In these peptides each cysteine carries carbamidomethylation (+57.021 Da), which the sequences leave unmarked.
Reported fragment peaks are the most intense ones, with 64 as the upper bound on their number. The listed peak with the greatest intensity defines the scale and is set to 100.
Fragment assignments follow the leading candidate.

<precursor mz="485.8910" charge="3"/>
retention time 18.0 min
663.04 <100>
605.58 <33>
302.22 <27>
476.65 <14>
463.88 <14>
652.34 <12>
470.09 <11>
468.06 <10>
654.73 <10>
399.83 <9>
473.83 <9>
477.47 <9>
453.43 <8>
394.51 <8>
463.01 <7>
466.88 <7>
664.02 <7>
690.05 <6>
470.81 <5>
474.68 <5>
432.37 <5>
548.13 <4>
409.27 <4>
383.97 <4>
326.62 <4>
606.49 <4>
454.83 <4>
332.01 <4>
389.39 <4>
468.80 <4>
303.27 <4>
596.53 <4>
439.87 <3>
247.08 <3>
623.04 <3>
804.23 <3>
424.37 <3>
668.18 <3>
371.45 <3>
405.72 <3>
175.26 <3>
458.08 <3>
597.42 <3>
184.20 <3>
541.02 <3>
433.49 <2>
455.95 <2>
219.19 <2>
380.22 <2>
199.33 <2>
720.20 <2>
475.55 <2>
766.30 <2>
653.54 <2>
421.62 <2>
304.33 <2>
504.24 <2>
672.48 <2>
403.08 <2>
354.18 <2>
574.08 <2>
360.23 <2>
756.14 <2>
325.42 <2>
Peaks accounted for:
y1: 175.26
a2: 219.19
b2: 247.08
y3: 432.37
y10 2+: 605.58
y5: 652.34
y5 isotope: 653.54
y11 2+: 663.04
y6: 766.30
Hits:
  MDDKTVNYGQER (very high, 99%)
Modifications: none
Formula: C59H94N18O23S
Calculated mass: 1454.6460 Da
Precursor neutral mass: 1454.651 Da

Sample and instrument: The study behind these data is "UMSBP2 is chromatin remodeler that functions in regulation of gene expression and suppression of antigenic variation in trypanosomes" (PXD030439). The sample was taken from Trypanosoma brucei. Sample conditions: material: cell lysate; treatment: affinity pull-down with TbUMSBP2 bait; extract: high-salt eluate, SDS-PAGE gel band, tryptic digest. Digestion enzyme: trypsin. Note that the data were acquired on LTQ Orbitrap with CID fragmentation. The fragment scans are low resolution (about ±0.5 m/z).